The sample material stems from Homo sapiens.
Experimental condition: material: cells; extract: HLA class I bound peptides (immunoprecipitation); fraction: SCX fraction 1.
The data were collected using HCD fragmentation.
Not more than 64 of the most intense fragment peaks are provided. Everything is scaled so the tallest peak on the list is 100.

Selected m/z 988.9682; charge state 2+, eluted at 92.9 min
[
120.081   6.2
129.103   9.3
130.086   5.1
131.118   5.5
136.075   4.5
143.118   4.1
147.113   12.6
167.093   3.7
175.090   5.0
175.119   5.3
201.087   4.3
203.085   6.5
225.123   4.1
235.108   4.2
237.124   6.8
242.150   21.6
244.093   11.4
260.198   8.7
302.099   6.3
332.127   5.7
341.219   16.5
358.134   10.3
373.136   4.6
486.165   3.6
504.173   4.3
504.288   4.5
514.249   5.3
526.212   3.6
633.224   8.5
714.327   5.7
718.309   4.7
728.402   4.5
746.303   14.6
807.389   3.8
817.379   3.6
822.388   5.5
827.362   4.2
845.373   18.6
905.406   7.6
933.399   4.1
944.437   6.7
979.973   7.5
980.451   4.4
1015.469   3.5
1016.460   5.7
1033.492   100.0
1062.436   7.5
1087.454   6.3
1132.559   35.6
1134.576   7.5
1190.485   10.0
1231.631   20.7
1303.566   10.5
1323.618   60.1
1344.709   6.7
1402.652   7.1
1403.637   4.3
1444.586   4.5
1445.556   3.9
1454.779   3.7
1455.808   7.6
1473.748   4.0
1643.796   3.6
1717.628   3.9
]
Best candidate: MAEGDELVVPETSDNSRK
Probability: 0.99
PTMs: none | Elemental formula: C80H133N23O33S | Theoretical neutral mass: 1975.9157 Da | Mass error: +3.1 ppm | Explained intensity: 53% | From protein: Serine/threonine-protein kinase MRCK alpha (CDC42BPA, Q5VT25) | Protein positions: 1515-1532 | Precursor neutral mass: 1975.922 Da | Residues the ladder does not order: M1-A2, G4-D5, P10-E11, T12-D14, N15-R17
Matched peaks: 129.103 (y1-H2O), 130.086 (y1-NH3), 147.113 (y1), 175.090 (a2), 201.087 (internal AE), 203.085 (b2), 302.099 (internal EGD), 332.127 (b3), 373.136 (internal AEGD), 486.165 (b5-H2O), 504.173 (b5), 504.288 (y4), 633.224 (b6), 718.309 (a7), 746.303 (b7), 807.389 (y7), 817.379 (a8), 827.362 (b8-H2O), 845.373 (b8), 944.437 (b9), 979.973 (precursor-H2O++), 980.451 (precursor-NH3++), 1015.469 (y9-H2O), 1016.460 (y9-NH3), 1033.492 (y9), 1132.559 (y10), 1231.631 (y11), 1344.709 (y12), 1473.748 (y13)